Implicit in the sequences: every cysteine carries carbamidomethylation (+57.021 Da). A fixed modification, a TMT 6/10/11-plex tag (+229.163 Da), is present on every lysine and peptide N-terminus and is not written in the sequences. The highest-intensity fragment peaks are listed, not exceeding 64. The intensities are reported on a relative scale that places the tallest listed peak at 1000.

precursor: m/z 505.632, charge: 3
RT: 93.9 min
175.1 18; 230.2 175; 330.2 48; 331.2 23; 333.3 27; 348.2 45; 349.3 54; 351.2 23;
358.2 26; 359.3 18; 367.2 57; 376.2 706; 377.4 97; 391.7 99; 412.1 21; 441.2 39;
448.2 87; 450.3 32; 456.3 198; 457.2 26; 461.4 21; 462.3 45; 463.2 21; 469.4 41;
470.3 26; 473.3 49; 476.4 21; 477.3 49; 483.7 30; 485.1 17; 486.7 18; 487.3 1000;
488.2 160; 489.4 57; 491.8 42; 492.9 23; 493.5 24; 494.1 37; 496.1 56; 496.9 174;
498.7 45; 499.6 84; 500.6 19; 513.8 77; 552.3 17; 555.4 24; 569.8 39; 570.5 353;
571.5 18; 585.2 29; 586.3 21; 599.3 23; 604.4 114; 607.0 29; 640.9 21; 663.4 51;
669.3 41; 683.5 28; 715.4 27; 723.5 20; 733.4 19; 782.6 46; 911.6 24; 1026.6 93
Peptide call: LPNDLEDLK
Probability: 0.99
Not ruled out: none in contention
Mods: only the fixed ones
Cleavages seen: 5 of 8
Organism: Homo sapiens
Identified fragments:
* 367.2 = y4++
* 376.2 = y1
* 377.4 = y1 isotope
* 391.7 = b5++
* 456.3 = b6++
* 499.6 = prec-H2O+++
* 513.8 = b7++
* 570.5 = b8++
* 604.4 = y3
* 669.3 = b4
* 733.4 = y4
* 782.6 = b5
* 911.6 = b6
* 1026.6 = b7

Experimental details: Organism of origin: Homo sapiens. The sample was digested using trypsin. Fragmentation: CID; instrument: Orbitrap Fusion Lumos. MS2 resolution: low (0.5 m/z tolerance).